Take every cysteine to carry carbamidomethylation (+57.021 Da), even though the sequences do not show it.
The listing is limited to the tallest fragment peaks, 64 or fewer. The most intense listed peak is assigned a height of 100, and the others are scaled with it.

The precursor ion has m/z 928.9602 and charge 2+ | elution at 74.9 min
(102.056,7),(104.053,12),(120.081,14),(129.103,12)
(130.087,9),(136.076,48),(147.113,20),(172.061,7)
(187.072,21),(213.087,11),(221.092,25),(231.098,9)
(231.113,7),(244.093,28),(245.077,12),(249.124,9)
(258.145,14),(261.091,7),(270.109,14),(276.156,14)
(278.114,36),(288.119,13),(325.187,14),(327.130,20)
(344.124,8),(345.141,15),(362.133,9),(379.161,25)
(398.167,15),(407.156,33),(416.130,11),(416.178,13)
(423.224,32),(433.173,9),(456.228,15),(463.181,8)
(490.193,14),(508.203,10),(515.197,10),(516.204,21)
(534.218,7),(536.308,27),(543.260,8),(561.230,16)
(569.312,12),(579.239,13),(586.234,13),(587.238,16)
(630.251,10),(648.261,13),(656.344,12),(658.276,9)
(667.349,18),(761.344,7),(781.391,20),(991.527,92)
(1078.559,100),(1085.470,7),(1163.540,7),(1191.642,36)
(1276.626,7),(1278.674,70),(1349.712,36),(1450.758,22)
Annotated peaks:
| m/z | ion |
|---|---|
| 147.113 | y1 |
| 276.156 | y2 |
| 423.224 | y3 |
| 536.308 | y4 |
| 667.349 | y5 |
| 781.391 | y6 |
| 991.527 | y8 |
| 1078.559 | y9 |
| 1191.642 | y10 |
| 1278.674 | y11 |
| 1349.712 | y12 |
| 1450.758 | y13 |
| 221.092 | b2 |
| 278.114 | b3 |
| 407.156 | b4 |
| 508.203 | b5 |
| 579.239 | b6 |
| 129.103 | y1-H2O |
| 130.087 | y1-NH3 |
| 258.145 | y2-H2O |
| 490.193 | b5-H2O |
| 561.230 | b6-H2O |
| 648.261 | b7-H2O |
| 761.344 | b8-H2O |
| 379.161 | a4 |
| 187.072 | internal-GE |
| 213.087 | internal-ET-H2O |
| 231.098 | internal-ET |
| 244.093 | internal-GGE |
| 270.109 | internal-GET-H2O |
| 288.119 | internal-GET |
| 325.187 | internal-PLN |
| 345.141 | internal-GGET |
| 456.228 | internal-PLNM |
| 569.312 | internal-PLNML |
| 102.056 | Imm-E |
| 104.053 | Imm-M |
| 120.081 | Imm-F |
| 136.076 | Imm-Y |
Top hit: YGGETASLSPLNMLFEK [99%]
Share of listed intensity explained: 78%
Backbone bonds with an ion: 14 of 16
Source protein: Rab GDP dissociation inhibitor (LOC116301660, A0A6P8IIN4)
Location: 39-55
Observed mass: 1855.906 Da
Cleavage: one end was not made by the enzyme
Residues the ladder does not order: Y1-G2, P10-L11

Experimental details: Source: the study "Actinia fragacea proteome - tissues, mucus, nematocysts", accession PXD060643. The sample comes from Actinia fragacea. Experimental condition: extract: SDT buffer protein extract, trypsin digest. The protease here was trypsin. Fragment spectra were generated by HCD and measured on Q Exactive HF.